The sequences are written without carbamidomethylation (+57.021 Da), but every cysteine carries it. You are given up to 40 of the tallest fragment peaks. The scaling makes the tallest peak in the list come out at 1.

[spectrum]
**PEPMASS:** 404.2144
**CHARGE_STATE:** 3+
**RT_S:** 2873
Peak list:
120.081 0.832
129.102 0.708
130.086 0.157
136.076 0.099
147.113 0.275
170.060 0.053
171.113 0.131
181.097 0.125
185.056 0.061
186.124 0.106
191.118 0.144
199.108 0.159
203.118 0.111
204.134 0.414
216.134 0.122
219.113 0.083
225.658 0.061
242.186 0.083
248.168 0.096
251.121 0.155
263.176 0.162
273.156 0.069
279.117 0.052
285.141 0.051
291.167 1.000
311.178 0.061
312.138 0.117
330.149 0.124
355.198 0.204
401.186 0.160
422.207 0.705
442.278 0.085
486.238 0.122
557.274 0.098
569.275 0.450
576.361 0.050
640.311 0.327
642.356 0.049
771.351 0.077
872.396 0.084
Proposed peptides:
* LKPTMAFMSGK (confidence 0.99)
Calculated mass: 1209.6250 Da
Precursor mass error: -3.0 ppm
Bonds covered: 9 of 10
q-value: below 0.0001
Protein match: Hydroxysteroid dehydrogenase-like protein 2 (HSDL2, Q6YN16)
Taxon: Homo sapiens
Measured neutral mass: 1209.621 Da
Annotated peaks: immonium F (120.081), y1-18 (129.102), y1-17 (130.086), y1 (147.113), internal PT-28 (171.113), internal PT-18 (181.097), y2-18 (186.124), internal AF-28 (191.118), internal PT (199.108), y2 (204.134), internal AF (219.113), b2 (242.186), internal FM-28 (251.121), y3-18 (273.156), internal FM (279.117), y5^2 (285.141), y3 (291.167), internal PTM-18 (312.138), internal PTM (330.149), internal PTMA (401.186), y4 (422.207), y5 (569.275), y6 (640.311), y7 (771.351), y8 (872.396)

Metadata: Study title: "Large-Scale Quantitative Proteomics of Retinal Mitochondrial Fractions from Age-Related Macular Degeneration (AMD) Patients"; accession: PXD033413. The biological material was derived from Homo sapiens. Recorded for this sample: material: retinal pigment epithelium, organelle-enriched fraction; clinical group: no AMD (Minnesota Grading System stage 1). Proteins were digested with trypsin. Analysis was carried out on Orbitrap Fusion Lumos.